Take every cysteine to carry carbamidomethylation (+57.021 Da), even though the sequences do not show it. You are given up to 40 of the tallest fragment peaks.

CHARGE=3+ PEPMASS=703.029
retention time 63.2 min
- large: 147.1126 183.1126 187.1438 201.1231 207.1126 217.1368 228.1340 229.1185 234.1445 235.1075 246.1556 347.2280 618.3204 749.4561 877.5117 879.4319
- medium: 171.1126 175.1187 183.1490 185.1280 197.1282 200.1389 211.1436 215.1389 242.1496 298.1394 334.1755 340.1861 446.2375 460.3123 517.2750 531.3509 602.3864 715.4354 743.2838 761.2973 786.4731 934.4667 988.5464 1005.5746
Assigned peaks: y1 147.1126, y7 715.4354, y8 786.4731, y2-H2O 200.1389, y2-NH3 201.1231, a2 217.1368
Likeliest peptide: MLAEMAVNDAAGFAALAEIAK (confidence 60%); else anything else (confidence 40%)

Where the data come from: Sample species: Roseburia intestinalis L1-82. Proteins were subjected to digestion with trypsin. Precursors were fragmented using HCD; instrument: Q Exactive.